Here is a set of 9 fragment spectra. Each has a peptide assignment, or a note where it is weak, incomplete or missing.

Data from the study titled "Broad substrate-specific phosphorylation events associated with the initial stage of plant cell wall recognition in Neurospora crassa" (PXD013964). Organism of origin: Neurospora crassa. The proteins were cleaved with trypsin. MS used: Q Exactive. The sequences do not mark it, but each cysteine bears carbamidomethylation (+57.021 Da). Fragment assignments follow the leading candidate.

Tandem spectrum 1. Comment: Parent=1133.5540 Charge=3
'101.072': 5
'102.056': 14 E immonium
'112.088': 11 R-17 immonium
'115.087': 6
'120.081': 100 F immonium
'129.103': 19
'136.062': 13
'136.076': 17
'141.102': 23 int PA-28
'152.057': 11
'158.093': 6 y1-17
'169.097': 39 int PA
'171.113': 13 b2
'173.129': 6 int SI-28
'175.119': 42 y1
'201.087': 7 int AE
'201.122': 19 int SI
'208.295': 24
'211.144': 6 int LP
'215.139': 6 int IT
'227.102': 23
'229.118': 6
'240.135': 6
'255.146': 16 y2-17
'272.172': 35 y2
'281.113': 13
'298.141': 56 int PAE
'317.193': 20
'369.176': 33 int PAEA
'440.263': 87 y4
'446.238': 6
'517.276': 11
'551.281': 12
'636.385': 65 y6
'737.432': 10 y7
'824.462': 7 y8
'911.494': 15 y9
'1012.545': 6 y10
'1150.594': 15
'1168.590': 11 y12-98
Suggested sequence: GIITDDAFDSITSLLPAEASLS[+79.9663]STSSTPVPAPR isolated at M+2
Confidence: 40%
Close rivals: GIITDDAFDSITSLLPAEASLSS[+79.9663]TSSTPVPAPR isolated at M+2 (prob. 35%); GIITDDAFDSITSLLPAEAS[+79.9663]LSSTSSTPVPAPR isolated at M+2 (prob. 5%)
Localization is not certain.

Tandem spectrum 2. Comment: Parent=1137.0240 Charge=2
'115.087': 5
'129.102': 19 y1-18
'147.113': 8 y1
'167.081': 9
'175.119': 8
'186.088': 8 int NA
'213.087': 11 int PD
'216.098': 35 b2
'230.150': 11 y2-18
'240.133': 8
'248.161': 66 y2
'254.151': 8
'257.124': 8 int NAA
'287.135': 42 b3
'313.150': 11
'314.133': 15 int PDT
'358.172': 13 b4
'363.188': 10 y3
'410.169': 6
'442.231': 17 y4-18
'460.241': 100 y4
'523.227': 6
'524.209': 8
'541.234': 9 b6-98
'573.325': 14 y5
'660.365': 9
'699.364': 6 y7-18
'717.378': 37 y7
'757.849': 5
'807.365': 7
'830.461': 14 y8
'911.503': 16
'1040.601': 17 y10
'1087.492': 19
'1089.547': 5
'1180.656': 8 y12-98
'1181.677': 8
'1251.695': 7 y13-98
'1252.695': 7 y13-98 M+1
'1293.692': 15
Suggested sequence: TNAANS[+79.9663]PSVAAS[+79.9663]PLLGSLPDTK isolated at M+2
Confidence: 90%
Close rivals: TNAANSPS[+79.9663]VAAS[+79.9663]PLLGSLPDTK isolated at M+2 (prob. 10%)
Localization is not certain.
Calculated mass: 2270.0233 Da | Protein: Chromatin modification-related protein (NCU03461, Q7RWJ4)

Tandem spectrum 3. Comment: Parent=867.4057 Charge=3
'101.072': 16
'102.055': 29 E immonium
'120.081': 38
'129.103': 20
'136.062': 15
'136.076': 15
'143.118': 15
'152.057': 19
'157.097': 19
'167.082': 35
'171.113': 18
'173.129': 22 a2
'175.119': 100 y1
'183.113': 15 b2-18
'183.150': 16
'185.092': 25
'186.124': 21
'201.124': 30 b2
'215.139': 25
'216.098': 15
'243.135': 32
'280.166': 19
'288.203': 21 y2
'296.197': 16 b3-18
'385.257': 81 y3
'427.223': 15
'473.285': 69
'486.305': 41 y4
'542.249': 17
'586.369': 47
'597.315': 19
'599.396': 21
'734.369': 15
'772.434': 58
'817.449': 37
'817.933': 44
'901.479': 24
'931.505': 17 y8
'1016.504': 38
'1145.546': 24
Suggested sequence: VTIEESAS[+79.9663]SAVN[+0.9840]GGSPTNSMLTPIR isolated at M+1
Confidence: 45%
Close rivals: VTIEESASSAVNGGS[+79.9663]PTNSMLTPIR isolated at M+2 (prob. 30%)

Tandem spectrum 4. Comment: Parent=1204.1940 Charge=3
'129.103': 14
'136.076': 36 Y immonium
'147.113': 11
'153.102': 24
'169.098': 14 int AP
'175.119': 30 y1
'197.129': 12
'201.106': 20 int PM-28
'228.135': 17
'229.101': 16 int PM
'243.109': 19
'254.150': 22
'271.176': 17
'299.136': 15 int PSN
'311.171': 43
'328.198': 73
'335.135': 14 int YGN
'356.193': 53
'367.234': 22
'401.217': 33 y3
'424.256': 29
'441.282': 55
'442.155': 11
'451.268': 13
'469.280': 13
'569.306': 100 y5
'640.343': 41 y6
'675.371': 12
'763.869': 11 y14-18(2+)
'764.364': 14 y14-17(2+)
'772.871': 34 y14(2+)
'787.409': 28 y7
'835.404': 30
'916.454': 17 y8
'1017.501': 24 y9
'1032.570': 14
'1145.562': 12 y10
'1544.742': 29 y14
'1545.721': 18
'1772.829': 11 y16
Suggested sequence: TSGNS[+79.9663]GQQQTYGNYLSAPMPSNTQTEFAPAPER isolated at M+1
Confidence: 20%
Close rivals: TS[+79.9663]GNSGQQQTYGNYLSAPMPSNTQTEFAPAPER isolated at M+1 (prob. 20%); T[+79.9663]SGNSGQQQTYGNYLSAPMPSNTQTEFAPAPER isolated at M+1 (prob. 10%); TSGNSGQQQTY[+79.9663]GNYLSAPMPSNTQTEFAPAPER isolated at M+1 (prob. 10%)
Localization is not certain.

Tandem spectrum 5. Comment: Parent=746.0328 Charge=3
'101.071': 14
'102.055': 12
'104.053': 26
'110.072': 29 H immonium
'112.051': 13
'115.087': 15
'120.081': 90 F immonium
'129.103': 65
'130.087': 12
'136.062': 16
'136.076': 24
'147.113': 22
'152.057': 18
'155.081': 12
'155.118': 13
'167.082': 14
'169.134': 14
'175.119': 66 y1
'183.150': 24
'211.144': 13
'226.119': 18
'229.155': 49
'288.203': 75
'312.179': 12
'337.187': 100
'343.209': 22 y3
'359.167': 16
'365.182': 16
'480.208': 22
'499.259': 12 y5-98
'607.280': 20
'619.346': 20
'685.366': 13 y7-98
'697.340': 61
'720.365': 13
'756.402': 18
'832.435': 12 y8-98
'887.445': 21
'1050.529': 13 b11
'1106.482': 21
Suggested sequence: TLGPHTTPSSALAAFSVSS[+79.9663]PAR isolated at M+1
Confidence: 50%
Close rivals: TLGPHTTPSSALAAFSVS[+79.9663]SPAR isolated at M+1 (prob. 20%); TLGPHTTPSSALAAFS[+79.9663]VSSPAR isolated at M+1 (prob. 10%)
Localization is not certain.

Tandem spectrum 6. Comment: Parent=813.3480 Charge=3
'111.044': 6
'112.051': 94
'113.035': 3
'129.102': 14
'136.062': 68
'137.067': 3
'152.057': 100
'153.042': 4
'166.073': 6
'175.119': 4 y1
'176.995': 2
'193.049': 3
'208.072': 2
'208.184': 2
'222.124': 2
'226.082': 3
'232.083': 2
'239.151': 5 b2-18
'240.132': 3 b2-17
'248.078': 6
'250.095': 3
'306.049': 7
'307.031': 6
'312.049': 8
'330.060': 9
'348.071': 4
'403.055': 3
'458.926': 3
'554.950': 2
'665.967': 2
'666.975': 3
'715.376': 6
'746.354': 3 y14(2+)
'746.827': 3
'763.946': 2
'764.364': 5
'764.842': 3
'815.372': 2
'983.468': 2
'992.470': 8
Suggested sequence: KQPS[+79.9663]AVSS[+79.9663]PESSPHGGERPGER isolated at M+2
Confidence: 20%
Close rivals: KQPSAVS[+79.9663]S[+79.9663]PESSPHGGERPGER isolated at M+2 (prob. 15%); KQPS[+79.9663]AVS[+79.9663]SPESSPHGGERPGER isolated at M+2 (prob. 5%)
Localization is not certain.

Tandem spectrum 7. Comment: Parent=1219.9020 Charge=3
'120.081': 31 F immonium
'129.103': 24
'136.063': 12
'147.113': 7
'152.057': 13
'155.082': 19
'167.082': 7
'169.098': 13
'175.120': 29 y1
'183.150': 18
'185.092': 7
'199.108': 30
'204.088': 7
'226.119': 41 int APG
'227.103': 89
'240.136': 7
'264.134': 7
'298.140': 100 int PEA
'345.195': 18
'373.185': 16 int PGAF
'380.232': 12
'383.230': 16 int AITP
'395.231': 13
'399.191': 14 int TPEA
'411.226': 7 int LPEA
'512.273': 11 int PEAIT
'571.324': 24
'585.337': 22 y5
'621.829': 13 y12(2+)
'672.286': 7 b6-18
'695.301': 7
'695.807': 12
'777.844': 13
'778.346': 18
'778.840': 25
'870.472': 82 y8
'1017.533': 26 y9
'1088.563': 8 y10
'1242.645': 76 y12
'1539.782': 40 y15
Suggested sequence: EDKTSEPESEPS[+79.9663]PLPEAITPEAPGAFPSTPAIER isolated at M+1
Confidence: 20%
Close rivals: EDKTS[+79.9663]EPESEPSPLPEAITPEAPGAFPSTPAIER isolated at M+1 (prob. 10%); EDKTSEPES[+79.9663]EPSPLPEAITPEAPGAFPSTPAIER isolated at M+1 (prob. 10%); EDKT[+79.9663]SEPESEPSPLPEAITPEAPGAFPSTPAIER isolated at M+1 (prob. 5%)
Localization is not certain.

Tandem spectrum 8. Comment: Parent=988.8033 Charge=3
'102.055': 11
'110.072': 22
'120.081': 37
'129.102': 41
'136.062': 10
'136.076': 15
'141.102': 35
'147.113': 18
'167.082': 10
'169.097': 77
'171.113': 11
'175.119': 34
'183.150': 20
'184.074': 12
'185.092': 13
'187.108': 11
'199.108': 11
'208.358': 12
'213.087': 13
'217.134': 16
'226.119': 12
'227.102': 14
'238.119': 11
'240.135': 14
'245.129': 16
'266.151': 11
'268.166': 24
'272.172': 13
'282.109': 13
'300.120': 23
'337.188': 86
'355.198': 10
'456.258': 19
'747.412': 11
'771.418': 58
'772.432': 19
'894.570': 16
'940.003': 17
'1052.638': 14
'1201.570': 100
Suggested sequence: no confident match

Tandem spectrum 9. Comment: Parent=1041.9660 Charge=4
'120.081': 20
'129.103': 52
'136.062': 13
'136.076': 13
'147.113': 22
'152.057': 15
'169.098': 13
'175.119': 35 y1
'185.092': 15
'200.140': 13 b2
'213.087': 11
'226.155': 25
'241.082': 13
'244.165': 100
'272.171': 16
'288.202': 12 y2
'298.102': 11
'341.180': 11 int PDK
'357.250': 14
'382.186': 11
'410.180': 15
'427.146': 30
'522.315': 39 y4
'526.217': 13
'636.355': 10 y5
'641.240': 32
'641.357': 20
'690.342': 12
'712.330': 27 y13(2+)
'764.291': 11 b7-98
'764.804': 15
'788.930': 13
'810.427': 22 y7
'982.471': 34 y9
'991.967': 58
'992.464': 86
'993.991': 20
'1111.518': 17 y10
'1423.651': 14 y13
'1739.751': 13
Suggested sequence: AKQGT[+79.9663]ES[+79.9663]PALATSSTPDKPASLAAGN[+0.9840]EPSQEGDSSNPHIR
Confidence: 20%
Close rivals: AKQGTES[+79.9663]PALATSST[+79.9663]PDKPASLAAGNEPSQEGDSSNPHIR isolated at M+1 (prob. 15%); AKQGT[+79.9663]ES[+79.9663]PALATSSTPDKPASLAAGNEPSQEGDSSNPHIR isolated at M+1 (prob. 15%); AKQGTES[+79.9663]PALATSSTPDKPAS[+79.9663]LAAGNEPSQEGDSSNPHIR isolated at M+1 (prob. 10%)